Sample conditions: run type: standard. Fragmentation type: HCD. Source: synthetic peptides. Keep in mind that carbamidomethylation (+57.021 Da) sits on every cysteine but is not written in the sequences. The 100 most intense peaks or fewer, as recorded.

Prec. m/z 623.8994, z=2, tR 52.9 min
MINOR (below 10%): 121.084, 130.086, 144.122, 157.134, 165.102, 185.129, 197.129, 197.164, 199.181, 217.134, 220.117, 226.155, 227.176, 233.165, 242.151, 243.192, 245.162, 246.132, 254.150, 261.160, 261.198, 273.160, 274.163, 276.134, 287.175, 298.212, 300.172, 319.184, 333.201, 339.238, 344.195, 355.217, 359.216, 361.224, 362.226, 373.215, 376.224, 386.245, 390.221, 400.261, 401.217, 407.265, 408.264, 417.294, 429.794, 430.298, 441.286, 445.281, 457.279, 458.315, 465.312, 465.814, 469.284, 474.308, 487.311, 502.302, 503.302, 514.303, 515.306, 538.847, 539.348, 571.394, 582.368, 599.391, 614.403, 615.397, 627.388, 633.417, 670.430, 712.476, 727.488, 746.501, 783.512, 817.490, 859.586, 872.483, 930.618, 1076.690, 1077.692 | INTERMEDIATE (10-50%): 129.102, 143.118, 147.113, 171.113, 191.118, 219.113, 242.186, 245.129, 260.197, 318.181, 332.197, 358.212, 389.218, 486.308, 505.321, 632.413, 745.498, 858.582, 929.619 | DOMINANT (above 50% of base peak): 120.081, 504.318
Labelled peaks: y1 +K = 147.113; y2 +L = 260.197; y3 +F = 407.265; y4 +P = 504.318; y5 +K = 632.413; y6 +I = 745.498; y7 +I = 858.582; y7^2+ = 429.794; y8 +A = 929.619; y8^2+ = 465.312; y9 +F = 1076.690; y9^2+ = 538.847; b2 +GI = 171.113; b3 +F = 318.181; b4 +A = 389.218; b5 +I = 502.302; y1-H2O = 129.102; y1-NH3 = 130.086; y2-H2O = 242.186; y4-H2O = 486.308; b3-H2O = 300.172; a2 = 143.118; a4 = 361.224; a5 = 474.308; int AI-CO = 157.134; int AI = 185.129; int FA-CO = 191.118; int II-CO = 199.181; int PF-CO = 217.134; int FA = 219.113; int KP = 226.155; int II = 227.176; int IF-CO = 233.165; int PF = 245.129; int IF = 261.160; int AII = 298.212; int IFA = 332.197; int IKP = 339.238; int PFL = 358.212; int IFAI = 445.281; imm F = 120.081; imm F 13C = 121.084; a2 13C = 144.122; int FA 13C = 220.117; y2-H2O 13C = 243.192; int PF 13C = 246.132; y2 13C = 261.198; b3 13C = 319.184; int IFA 13C = 333.201; int PFL 13C = 359.216; a4 13C = 362.226; b4 13C = 390.221; y7^2+ 13C = 430.298; y8^2+ 13C = 465.814; y4-H2O 13C = 487.311; b5 13C = 503.302; y4 13C = 505.321; y9^2+ 13C = 539.348; y5 13C = 633.417; y6 13C = 746.501; y7 13C = 859.586; y8 13C = 930.618; y9 13C = 1077.692
Putative IDs:
#1 GIFAIIKPFLK [very high]
Modified residues: none | Calculated monoisotopic mass: 1245.7849 Da | Precursor error: -0.5 ppm | Matched intensity: 90% | Backbone bonds with an ion: 9 of 10